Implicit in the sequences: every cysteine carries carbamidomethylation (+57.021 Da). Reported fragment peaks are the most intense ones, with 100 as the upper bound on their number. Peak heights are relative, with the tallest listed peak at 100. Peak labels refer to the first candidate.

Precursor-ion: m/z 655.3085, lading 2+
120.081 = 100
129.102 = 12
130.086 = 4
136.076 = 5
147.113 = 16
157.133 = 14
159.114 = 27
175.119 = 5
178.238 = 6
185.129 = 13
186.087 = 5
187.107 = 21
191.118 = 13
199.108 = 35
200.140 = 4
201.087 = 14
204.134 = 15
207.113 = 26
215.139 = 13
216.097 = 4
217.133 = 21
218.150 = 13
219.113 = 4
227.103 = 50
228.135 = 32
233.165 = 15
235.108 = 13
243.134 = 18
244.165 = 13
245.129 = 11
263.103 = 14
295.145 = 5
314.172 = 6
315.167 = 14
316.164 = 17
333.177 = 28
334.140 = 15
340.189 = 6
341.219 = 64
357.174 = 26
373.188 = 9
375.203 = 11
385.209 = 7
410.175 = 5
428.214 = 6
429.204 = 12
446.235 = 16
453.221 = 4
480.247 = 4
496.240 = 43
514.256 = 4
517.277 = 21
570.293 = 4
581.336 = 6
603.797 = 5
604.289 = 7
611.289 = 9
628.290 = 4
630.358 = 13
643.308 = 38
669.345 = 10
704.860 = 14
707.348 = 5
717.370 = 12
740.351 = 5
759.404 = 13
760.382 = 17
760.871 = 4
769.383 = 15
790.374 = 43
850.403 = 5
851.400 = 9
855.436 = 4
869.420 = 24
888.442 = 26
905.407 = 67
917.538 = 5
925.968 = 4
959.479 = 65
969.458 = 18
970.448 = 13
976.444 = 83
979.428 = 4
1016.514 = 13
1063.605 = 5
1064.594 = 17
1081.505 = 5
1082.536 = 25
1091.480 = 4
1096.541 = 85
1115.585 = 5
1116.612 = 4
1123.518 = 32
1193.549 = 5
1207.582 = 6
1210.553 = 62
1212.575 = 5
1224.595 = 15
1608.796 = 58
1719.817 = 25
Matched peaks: 120.081 -> immonium F | 129.102 -> y1-H2O | 130.086 -> y1-NH3 | 136.076 -> immonium Y | 147.113 -> y1 | 159.114 -> a2 | 187.107 -> b2 | 204.134 -> y2 | 315.167 -> y3-H2O | 316.164 -> b3-H2O | 333.177 -> y3 | 334.140 -> FAD internal | 496.240 -> y4 | 643.308 -> y5 | 790.374 -> y6 | 905.407 -> y7 | 976.444 -> y8 | 1123.518 -> y9 | 1210.553 -> y10
Likeliest peptide: VSFADFFYEGK
Confidence: 99%
Modifications: none
Elemental formula: C64H84N12O18
Calculated monoisotopic mass: 1308.6027 Da
Bonds covered: 10 of 10
From protein: Uncharacterized protein LOC113498092 (LOC113498092, A0A7E5W1K9)
Protein's organism: Trichoplusia ni

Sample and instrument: Species in the dataset: Spodoptera frugiperda and Trichoplusia ni. Sample conditions: strain: High Five; material: cells; extract: tryptic peptides, high pH reversed-phase prefractionated; method: MaxQuant Andromeda peak list, HCD FTMS. The sample was digested using trypsin. Multiply charged fragments may be listed at their singly charged m/z, since the data were charge-deconvoluted.